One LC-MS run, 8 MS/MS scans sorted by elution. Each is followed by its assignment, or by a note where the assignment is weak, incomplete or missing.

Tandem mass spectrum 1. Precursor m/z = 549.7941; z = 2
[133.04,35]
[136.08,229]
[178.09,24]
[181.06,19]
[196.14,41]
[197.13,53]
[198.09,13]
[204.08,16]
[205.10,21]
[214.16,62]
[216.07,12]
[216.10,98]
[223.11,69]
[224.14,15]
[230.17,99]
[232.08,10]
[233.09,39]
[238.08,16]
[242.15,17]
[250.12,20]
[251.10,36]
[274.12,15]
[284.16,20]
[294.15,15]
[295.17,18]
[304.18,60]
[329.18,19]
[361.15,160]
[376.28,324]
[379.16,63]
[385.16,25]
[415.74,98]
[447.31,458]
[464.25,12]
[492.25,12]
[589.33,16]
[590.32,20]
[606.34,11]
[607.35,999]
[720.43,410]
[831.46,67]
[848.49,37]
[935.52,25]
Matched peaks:
376.28: y1
447.31: y2
607.35: y3
720.43: y4
848.49: y5
935.52: y6
251.10: b2
379.16: b3
492.25: b4
589.33: y3-H2O
590.32: y3-NH3
831.46: y5-NH3
233.09: b2-H2O
361.15: b3-H2O
223.11: a2
464.25: a4
198.09: internal SQ-H2O
204.08: internal C(+57.02)A-CO
214.16: internal QI-CO
216.10: internal SQ
232.08: internal C(+57.02)A
242.15: internal QI
274.12: internal IC(+57.02)
329.18: internal SQI
133.04: immonium C(cam)
136.08: immonium Y
230.17: intact tag
Putative peptide: YSQIC(+57.02)AK(+229.16)
ID confidence: 0.99
Precursor mass error: -0.5 ppm

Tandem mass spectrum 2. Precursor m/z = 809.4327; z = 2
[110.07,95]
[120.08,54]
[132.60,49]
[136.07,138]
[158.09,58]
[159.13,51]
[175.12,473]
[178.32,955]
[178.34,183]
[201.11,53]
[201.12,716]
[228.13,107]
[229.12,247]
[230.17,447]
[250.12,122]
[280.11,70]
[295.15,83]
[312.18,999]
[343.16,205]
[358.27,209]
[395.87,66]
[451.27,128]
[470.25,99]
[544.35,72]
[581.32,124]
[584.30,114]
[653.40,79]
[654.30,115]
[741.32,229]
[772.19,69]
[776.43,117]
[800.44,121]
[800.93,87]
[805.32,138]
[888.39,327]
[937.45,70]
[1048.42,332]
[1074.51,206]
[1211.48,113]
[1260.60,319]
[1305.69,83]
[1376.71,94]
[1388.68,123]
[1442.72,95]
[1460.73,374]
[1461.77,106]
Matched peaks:
175.12: y1
451.27: y3
937.45: y7
1074.51: y8
1260.60: y9
358.27: b1
544.35: b2
470.25: b5^2+
584.30: b7^2+
158.09: y1-NH3
653.40: a3
800.44: precursor-H2O^2+
800.93: precursor-NH3^2+
110.07: immonium H
136.07: immonium Y
230.17: intact tag
Putative peptide: (+229.16)-KWHEEVEIYR
ID confidence: 0.85
Competing matches: other - 0.15
Precursor mass error: -0.3 ppm

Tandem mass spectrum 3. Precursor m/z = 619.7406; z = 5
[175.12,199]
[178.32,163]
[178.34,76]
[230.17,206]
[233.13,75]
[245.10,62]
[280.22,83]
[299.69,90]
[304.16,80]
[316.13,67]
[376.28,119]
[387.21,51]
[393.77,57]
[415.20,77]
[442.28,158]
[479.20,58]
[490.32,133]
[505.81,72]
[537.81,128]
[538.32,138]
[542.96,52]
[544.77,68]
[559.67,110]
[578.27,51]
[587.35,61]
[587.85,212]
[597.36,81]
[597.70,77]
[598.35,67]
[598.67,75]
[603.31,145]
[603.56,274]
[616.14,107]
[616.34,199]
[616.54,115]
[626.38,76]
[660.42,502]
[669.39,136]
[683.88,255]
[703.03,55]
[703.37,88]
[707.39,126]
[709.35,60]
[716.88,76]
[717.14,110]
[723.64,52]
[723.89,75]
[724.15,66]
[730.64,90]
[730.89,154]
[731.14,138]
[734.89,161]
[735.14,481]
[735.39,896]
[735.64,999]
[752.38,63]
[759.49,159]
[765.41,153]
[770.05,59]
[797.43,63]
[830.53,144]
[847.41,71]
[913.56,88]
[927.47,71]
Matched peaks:
175.12: y1
442.28: y4
299.69: y5^2+
544.77: y9^2+
709.35: y12^2+
847.41: y14^2+
770.05: y17^3+
393.77: b3^2+
559.67: b8^3+
597.36: b9^3+
626.38: b10^3+
669.39: b11^3+
707.39: b12^3+
797.43: y7-NH3
616.14: precursor-NH3^5+
230.17: intact tag
616.34: precursor-NH3^5+ 13C
616.54: precursor-NH3^5+ 13C2
Putative peptide: (+229.16)-K(+229.16)QAQEK(+229.16)FELSENC(+57.02)SERPGLR at M+1
ID confidence: 0.99

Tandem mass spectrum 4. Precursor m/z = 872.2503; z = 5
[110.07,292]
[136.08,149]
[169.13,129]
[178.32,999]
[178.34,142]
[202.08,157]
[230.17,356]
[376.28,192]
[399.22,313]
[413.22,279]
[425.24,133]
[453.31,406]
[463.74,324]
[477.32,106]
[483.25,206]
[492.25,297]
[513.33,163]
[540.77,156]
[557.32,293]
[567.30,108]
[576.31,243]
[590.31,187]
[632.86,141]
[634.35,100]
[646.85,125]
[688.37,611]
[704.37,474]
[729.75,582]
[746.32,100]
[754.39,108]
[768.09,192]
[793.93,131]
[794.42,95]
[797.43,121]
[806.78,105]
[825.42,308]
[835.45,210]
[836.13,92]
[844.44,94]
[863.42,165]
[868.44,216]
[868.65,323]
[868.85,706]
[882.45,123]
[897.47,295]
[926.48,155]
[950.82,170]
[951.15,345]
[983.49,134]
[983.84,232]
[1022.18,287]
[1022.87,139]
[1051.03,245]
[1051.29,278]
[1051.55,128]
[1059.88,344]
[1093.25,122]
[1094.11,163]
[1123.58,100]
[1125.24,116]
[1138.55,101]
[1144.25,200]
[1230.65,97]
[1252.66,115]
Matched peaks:
376.28: y1
453.31: y4^2+
634.35: y7^2+
793.93: y10^2+
1094.11: y14^2+
729.75: y14^3+
768.09: y15^3+
1252.66: y17^2+
835.45: y17^3+
897.47: y18^3+
950.82: y19^3+
983.84: y20^3+
1022.18: y21^3+
1059.88: y22^3+
1125.24: y24^3+
1144.25: y25^3+
557.32: b3
688.37: b4
825.42: b5
413.22: b5^2+
926.48: b6
463.74: b6^2+
983.49: b7
492.25: b7^2+
540.77: b8^2+
590.31: b9^2+
646.85: b10^2+
704.37: b11^2+
483.25: b7-H2O^2+
797.43: a5
868.44: precursor-H2O^5+
868.65: precursor-NH3^5+
425.24: internal PVLD
110.07: immonium H
230.17: intact tag
868.85: precursor-NH3^5+ 13C
951.15: y19^3+ 13C
Putative peptide: (+229.16)-AQQMHTGPVLDVC(+57.02)WSDDGSK(+229.16)VFTASC(+57.02)DK(+229.16)TAK(+229.16) at M+1
ID confidence: 0.98

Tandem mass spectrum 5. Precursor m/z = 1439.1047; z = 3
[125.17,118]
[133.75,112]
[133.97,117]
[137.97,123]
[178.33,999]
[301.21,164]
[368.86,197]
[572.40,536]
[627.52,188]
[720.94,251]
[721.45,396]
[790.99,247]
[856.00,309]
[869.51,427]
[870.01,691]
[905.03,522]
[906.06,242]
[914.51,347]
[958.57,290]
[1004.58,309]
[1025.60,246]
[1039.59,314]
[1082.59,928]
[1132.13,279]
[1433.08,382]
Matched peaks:
914.51: y8
1082.59: y10
720.94: b8^2+
869.51: b11^2+
905.03: b12^2+
1039.59: b15^2+
870.01: b11^2+ 13C
Putative peptide: (+229.16)-RVEIQMPK(+229.16)PAEAPTAPSPAQTLENSEPAPVSQLQSR at M+2
ID confidence: 0.60
Competing matches: other - 0.40

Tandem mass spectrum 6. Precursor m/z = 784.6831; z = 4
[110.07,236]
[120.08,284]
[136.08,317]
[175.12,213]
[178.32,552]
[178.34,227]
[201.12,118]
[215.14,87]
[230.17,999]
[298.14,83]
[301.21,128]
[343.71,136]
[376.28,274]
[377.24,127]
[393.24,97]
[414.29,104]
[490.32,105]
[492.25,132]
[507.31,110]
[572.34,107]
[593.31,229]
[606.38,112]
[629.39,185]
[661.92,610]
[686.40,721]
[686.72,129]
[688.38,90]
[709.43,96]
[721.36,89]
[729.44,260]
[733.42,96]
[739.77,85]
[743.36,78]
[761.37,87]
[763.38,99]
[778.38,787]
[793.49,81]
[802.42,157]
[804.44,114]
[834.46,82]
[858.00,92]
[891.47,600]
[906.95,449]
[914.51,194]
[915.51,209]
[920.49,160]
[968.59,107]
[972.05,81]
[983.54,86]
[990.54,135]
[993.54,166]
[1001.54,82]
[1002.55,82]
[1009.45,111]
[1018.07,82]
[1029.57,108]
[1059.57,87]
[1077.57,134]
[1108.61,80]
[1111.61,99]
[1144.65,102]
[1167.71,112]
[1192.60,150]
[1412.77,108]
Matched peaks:
376.28: y1
507.31: y2
606.38: y3
661.92: y7^2+
709.43: y12^3+
834.46: y15^3+
377.24: b1
763.38: b4
1009.45: b6
906.95: b11^2+
920.49: b17^3+
120.08: immonium F
136.08: immonium Y
230.17: intact tag
Putative peptide: (+229.16)-FQEEMDTVMK(+229.16)DPYK(+229.16)VVMK(+229.16) at M+1
ID confidence: 0.85
Competing matches: other - 0.15

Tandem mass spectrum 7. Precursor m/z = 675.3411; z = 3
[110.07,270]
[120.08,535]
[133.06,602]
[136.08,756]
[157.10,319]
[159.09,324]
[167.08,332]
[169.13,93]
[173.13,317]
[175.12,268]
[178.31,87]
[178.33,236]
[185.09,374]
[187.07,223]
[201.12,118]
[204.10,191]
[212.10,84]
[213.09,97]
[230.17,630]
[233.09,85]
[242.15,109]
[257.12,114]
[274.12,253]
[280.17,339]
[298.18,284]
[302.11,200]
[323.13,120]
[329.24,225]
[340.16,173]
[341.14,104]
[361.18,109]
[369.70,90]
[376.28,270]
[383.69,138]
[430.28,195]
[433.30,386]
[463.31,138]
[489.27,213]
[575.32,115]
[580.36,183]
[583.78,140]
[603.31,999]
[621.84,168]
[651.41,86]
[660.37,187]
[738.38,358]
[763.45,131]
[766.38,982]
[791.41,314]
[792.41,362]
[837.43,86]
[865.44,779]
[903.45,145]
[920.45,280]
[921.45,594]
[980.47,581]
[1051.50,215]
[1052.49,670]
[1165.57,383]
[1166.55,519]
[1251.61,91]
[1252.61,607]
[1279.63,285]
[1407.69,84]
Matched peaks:
133.06: y1
204.10: y2
329.24: b1
489.27: b2
603.31: b3
766.38: b4
865.44: b5
980.47: b6
1166.55: b7
1279.63: b8
1407.69: b9
187.07: y2-NH3
257.12: y3-H2O
575.32: a3
738.38: a4
136.08: immonium Y
159.09: immonium W
230.17: intact tag
Putative peptide: (+229.16)-VC(+57.02)NYVN(+0.98)WIQQTIAAN
ID confidence: 0.99
Precursor mass error: -1.1 ppm

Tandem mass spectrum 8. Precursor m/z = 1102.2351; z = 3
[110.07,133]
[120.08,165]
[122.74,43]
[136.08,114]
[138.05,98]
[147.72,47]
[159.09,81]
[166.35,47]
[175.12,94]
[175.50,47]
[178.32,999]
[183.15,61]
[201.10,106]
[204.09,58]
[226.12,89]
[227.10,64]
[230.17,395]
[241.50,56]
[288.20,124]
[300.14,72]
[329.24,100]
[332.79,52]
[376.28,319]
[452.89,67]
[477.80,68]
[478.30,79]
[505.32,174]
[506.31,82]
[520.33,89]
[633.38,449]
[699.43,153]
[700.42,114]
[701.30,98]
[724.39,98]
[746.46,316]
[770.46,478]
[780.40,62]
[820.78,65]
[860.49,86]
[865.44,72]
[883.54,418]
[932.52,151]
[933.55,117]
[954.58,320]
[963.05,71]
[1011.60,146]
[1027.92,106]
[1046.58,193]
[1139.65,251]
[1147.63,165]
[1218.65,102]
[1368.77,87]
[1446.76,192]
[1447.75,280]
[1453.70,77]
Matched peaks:
376.28: y1
505.32: y2
633.38: y3
746.46: y4
932.52: y5
1046.58: y6
1147.63: y7
1218.65: y8
1446.76: y10
329.24: b1
699.43: b4
770.46: b5
883.54: b6
954.58: b7
1011.60: b8
1139.65: b9
226.12: internal QP
300.14: internal PMA
159.09: immonium W
230.17: intact tag
1447.75: y10 13C
Putative peptide: (+229.16)-VLQEALAGQLDSNC(+57.02)QPMATNWIQEK(+229.16) at M+2
ID confidence: 0.90
Competing matches: (+229.16)-VLQEALAGQLDSN(+0.98)C(+57.02)QPMATNWIQEK(+229.16) at M+1 - 0.05
The extra dalton could be deamidation or an isotope peak.

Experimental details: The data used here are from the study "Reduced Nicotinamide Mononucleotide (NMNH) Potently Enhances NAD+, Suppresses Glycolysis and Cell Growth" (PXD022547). Sample from Homo sapiens. Experimental condition: material: cultured cells. Protein digestion was performed with trypsin. Fragmentation was carried out by HCD, with Orbitrap Fusion Lumos as the instrument.